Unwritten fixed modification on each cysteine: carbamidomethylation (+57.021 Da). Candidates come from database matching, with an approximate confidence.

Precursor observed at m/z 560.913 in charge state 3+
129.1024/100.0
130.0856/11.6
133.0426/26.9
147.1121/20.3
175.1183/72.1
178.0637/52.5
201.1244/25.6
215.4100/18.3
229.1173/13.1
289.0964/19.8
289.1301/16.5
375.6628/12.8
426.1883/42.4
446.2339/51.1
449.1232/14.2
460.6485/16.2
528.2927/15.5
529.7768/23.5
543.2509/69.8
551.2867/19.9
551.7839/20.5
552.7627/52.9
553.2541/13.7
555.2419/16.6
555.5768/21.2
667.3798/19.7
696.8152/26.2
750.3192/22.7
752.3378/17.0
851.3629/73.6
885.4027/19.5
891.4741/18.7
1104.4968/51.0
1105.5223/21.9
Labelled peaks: [(175.1183, "y1"), (750.3192, "y6"), (375.6628, "y6(2+)"), (851.3629, "y7"), (426.1883, "y7(2+)"), (1104.4968, "y10"), (552.7627, "y10(2+)"), (696.8152, "y12(2+)"), (289.0964, "b2"), (449.1232, "b3"), (752.3378, "y13-17(2+)"), (133.0426, "a1"), (555.2419, "precursor-17(3+)"), (201.1244, "internal-VT"), (289.1301, "internal-CK"), (555.5768, "precursor-17(3+) iso1")]
Candidate sequences:
- CQCKPGVTGDKCDR - 90%
PTMs: only the fixed ones
Elemental formula: C64H109N23O24S3
Protein: Laminin subunit gamma-1 (A0A7M7G9M7)
Species: Nasonia vitripennis

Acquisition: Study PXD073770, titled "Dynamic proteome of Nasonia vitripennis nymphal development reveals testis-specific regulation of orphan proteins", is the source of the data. The sample originates from Nasonia vitripennis. Protease for the digest: trypsin. Which instrument? Q Exactive HF.